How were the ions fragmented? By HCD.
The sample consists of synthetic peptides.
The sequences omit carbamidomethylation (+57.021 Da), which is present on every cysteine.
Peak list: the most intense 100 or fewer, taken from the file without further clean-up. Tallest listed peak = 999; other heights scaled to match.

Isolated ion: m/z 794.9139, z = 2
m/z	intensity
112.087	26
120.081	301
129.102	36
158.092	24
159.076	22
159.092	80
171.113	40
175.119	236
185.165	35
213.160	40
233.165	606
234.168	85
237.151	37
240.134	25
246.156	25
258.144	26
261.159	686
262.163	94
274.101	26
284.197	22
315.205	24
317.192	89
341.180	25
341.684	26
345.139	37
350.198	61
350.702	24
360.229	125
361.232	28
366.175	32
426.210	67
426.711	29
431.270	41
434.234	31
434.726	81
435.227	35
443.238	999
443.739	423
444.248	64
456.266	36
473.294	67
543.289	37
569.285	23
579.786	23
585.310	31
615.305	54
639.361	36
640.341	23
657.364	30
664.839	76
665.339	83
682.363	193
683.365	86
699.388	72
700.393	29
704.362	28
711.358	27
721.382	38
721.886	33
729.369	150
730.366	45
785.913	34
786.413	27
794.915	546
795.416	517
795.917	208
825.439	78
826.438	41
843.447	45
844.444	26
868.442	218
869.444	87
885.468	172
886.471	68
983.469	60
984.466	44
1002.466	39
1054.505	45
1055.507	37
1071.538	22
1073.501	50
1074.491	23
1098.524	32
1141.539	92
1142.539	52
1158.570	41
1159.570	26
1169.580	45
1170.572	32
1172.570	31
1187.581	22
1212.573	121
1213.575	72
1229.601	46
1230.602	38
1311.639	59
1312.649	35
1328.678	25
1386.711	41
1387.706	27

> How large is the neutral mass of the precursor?
1587.813 Da, from (m/z − 1.00728) × 2.

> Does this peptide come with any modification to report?
None to report.

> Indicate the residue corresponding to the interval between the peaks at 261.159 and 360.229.
The separation is 99.070, consistent with valine (V) at residue mass 99.068.

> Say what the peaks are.
175.119 y1+ | 246.156 y2+ | 317.192 y3+ | 473.294 y4+ | 699.388 y6+ | 885.468 y7+ | 443.238 y7++ | 1071.538 y9+ | 1158.570 y10+ | 579.786 y10++ | 1229.601 y11+ | 615.305 y11++ | 1328.678 y12+ | 664.839 y12++ | 721.382 y13++ | 261.159 b2+ | 360.229 b3+ | 431.270 b4+ | 704.362 b7+ | 158.092 y1-NH3+ | 456.266 y4-NH3+ | 585.310 y5-NH3+ | 682.363 y6-NH3+ | 868.442 y7-NH3+ | 434.234 y7-H2O++ | 434.726 y7-NH3++ | 983.469 y8-NH3+ | 1054.505 y9-NH3+ | 1141.539 y10-NH3+ | 1212.573 y11-NH3+ | 1311.639 y12-NH3+ | 1098.524 b10-H2O+ | 233.165 a2+ | 785.913 precursor-H2O++ | 794.915 precursor++ | 159.076 int. AS | 171.113 int. VA | 185.165 int. LV-CO | 213.160 int. LV | 240.134 int. VAS-H2O | 258.144 int. VAS | 274.101 int. SAD | 284.197 int. LVA | 345.139 int. ASAD | 569.285 int. WPER | 112.087 Imm-R-NH3 | 120.081 Imm-F | 159.092 Imm-W | 234.168 a2+ iso1 | 262.163 b2+ iso1 | 361.232 b3+ iso1 | 435.227 y7-NH3++ iso1 | 443.739 y7++ iso1 | 665.339 y12++ iso1 | 683.365 y6-NH3+ iso1 | 700.393 y6+ iso1 | 721.886 y13++ iso1 | 786.413 precursor-H2O++ iso1 | 795.416 precursor++ iso1 | 795.917 precursor++ iso2 | 869.444 y7-NH3+ iso1 | 886.471 y7+ iso1 | 984.466 y8-NH3+ iso1 | 1055.507 y9-NH3+ iso1 | 1142.539 y10-NH3+ iso1 | 1159.570 y10+ iso1 | 1213.575 y11-NH3+ iso1 | 1230.602 y11+ iso1 | 1312.649 y12-NH3+ iso1

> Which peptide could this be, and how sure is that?
FLVASADWPERAAR (prob. 0.99)

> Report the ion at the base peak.
The peak at m/z 443.238 comes from y7++, that is, the last 7 residues (WPERAAR), charge 2+.

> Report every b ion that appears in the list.
b2, b3, b4 and b7.